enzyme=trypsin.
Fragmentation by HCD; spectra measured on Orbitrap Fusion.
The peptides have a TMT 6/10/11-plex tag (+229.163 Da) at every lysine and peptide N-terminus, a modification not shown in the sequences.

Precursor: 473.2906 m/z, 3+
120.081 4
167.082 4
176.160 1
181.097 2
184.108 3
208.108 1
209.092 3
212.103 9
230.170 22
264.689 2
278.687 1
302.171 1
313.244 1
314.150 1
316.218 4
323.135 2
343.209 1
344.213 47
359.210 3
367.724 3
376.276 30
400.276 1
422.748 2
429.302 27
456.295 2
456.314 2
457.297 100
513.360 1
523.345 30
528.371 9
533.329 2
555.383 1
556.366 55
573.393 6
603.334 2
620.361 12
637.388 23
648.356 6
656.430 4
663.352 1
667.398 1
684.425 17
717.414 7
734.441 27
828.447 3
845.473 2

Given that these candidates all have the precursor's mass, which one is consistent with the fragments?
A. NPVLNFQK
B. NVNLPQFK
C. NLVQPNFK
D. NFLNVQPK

The answer is NLVQPNFK, option C. b and y ions matched in the spectrum: 2 for A, 3 for B, 9 for C and 2 for D.

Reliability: almost certain
Annotated peaks: 457.297 -> b2 | 556.366 -> b3 | 344.213 -> b1 | 523.345 -> y2 | 376.276 -> y1 | 429.302 -> a2 | 734.441 -> y4 | 637.388 -> y3 | 230.170 -> cleaved tag | 684.425 -> b4 | 620.361 -> y3-NH3 | 528.371 -> a3 | 212.103 -> PN internal | 717.414 -> y4-NH3 | 656.430 -> a4 | 316.218 -> a1 | 120.081 -> Imm-F | 184.108 -> PN-CO internal | 359.210 -> y4-NH3²⁺ | 367.724 -> y4²⁺ | 845.473 -> y5-NH3 | 667.398 -> b4-NH3